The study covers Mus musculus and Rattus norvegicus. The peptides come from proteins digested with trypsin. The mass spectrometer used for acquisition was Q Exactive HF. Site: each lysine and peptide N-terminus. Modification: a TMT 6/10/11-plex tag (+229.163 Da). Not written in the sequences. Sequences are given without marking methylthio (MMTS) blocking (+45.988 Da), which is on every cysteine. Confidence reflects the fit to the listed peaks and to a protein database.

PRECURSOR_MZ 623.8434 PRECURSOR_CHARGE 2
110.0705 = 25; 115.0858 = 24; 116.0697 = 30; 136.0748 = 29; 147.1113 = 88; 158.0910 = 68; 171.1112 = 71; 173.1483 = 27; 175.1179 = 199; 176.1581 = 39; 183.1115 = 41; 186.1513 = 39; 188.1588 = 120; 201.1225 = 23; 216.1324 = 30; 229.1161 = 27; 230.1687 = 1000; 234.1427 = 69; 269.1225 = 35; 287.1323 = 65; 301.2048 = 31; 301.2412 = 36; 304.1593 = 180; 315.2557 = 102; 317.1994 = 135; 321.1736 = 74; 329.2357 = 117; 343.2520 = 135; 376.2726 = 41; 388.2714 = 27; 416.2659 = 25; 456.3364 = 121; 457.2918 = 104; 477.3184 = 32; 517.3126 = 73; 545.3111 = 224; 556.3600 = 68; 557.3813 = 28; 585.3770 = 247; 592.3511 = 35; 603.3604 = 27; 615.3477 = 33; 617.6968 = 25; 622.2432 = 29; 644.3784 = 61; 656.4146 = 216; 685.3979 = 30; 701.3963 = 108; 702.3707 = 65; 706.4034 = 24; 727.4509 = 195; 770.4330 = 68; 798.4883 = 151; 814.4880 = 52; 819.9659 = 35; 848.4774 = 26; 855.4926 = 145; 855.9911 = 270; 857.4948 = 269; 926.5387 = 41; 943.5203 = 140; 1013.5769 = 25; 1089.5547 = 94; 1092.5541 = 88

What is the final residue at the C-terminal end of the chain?
Arginine, symbol R.

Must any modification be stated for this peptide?
No modification to report.

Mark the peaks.
230.1687 is cleaved tag, 545.3111 is b3, 175.1179 is y1, 304.1593 is y2, 943.5203 is b7, 317.1994 is b1, 701.3963 is b5, 517.3126 is a3, 158.0910 is y1-NH3, 287.1323 is y2-NH3, 702.3707 is y6, 644.3784 is b4, 814.4880 is b6, 388.2714 is a2, 416.2659 is b2

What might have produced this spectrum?
SVEVGLEER [99%]